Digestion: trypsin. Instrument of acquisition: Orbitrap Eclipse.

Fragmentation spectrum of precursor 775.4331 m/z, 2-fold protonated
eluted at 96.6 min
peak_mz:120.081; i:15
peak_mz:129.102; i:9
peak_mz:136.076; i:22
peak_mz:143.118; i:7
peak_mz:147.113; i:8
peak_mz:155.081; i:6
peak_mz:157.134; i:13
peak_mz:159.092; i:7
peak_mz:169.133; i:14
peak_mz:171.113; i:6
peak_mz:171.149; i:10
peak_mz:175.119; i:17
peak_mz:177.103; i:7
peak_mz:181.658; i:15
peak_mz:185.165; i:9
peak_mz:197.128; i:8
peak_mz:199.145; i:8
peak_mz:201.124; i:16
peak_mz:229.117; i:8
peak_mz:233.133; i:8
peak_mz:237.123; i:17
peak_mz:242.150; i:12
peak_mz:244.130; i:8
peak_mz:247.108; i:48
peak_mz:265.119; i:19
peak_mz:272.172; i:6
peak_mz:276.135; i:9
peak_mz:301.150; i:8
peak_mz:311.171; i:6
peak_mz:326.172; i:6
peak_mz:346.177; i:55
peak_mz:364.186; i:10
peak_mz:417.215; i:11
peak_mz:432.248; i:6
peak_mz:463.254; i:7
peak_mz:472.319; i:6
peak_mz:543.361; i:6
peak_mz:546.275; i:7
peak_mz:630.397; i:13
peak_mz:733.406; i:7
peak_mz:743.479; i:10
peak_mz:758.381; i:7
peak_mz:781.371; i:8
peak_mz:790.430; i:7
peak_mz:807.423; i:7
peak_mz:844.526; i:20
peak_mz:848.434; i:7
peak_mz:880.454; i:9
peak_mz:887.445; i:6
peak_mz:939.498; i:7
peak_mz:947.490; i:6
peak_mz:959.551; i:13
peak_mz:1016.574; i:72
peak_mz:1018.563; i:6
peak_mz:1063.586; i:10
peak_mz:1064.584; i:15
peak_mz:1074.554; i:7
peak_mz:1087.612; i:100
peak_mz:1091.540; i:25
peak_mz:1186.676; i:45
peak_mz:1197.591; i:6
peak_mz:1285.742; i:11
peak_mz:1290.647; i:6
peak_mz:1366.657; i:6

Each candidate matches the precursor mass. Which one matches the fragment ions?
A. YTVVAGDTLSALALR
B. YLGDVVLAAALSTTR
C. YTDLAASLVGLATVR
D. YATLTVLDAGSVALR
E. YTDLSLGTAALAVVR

Option: A; peptide: YTVVAGDTLSALALR. The b and y ions that match come to 14 for A, 2 for B, 3 for C, 1 for D and 3 for E.

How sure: 0.99
Matched peaks: 1087.612 (y11), 1016.574 (y10), 346.177 (b3-18), 247.108 (b2-18), 1186.676 (y12), 136.076 (imm Y), 844.526 (y8), 265.119 (b2), 175.119 (y1), 237.123 (a2), 201.124 (int(TV)), 959.551 (y9), 630.397 (y6), 1285.742 (y13), 171.149 (int(VV-28)), 743.479 (y7), 364.186 (b3), 199.145 (int(VV)), 143.118 (int(VA-28)), 463.254 (b4), 472.319 (y4), 171.113 (int(VA)), 543.361 (y5)